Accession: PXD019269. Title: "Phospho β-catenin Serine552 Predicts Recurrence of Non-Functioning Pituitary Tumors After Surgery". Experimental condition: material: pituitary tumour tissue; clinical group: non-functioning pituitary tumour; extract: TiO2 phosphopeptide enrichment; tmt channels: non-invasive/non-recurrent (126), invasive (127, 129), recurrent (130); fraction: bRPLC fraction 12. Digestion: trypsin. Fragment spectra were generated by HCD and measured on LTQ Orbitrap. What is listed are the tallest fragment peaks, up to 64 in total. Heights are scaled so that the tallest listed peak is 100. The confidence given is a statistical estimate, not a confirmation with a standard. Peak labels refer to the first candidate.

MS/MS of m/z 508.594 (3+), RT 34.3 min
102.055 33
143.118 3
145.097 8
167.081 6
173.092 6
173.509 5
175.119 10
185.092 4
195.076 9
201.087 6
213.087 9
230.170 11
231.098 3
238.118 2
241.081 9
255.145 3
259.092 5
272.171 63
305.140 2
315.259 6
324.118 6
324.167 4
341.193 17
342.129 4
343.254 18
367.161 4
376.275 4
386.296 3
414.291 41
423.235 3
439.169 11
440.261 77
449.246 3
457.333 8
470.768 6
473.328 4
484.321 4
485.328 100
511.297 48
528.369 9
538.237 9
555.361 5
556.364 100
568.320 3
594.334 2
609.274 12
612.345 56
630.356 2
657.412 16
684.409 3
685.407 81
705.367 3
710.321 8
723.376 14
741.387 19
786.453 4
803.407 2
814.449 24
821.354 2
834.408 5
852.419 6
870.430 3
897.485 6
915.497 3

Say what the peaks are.
immonium E (102.055), internal TA-CO (145.097), internal TA (173.092), y1 (175.119), internal AE (201.087), internal ET-H2O (213.087), cleaved tag (230.170), internal ET (231.098), internal EE-H2O (241.081), y2-NH3 (255.145), internal EE (259.092), y2 (272.171), y5++ (305.140), a1 (315.259), y3-H3PO4 (341.193), b1 (343.254), a2 (386.296), b2 (414.291), y3 (439.169), y4-H3PO4 (440.261), a3 (457.333), b3 (485.328), y5-H3PO4 (511.297), a4 (528.369), y4 (538.237), b4 (556.364), y5 (609.274), y6-H3PO4 (612.345), a5 (657.412), b5 (685.407), y6 (710.321), y7-H3PO4 (741.387), a6 (786.453), b6 (814.449), y7-H2O (821.354), y8-H3PO4 (870.430), b7-H2O (897.485), b7 (915.497)

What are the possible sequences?
* [TMT6plex]-LAAAEETAVS[Phospho]PR (prob. 99%)

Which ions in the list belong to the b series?
b1, b2, b3, b4, b5, b6 and b7.

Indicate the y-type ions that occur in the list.
y1, y2, y3, y4, y5 and y6.

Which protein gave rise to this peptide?
Protein PAXX (PAXX, Q9BUH6), residues 139 to 150.

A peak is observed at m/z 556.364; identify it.
The m/z 556.364 peak is b4, meaning the first 4 residues (LAAA), charge 1+.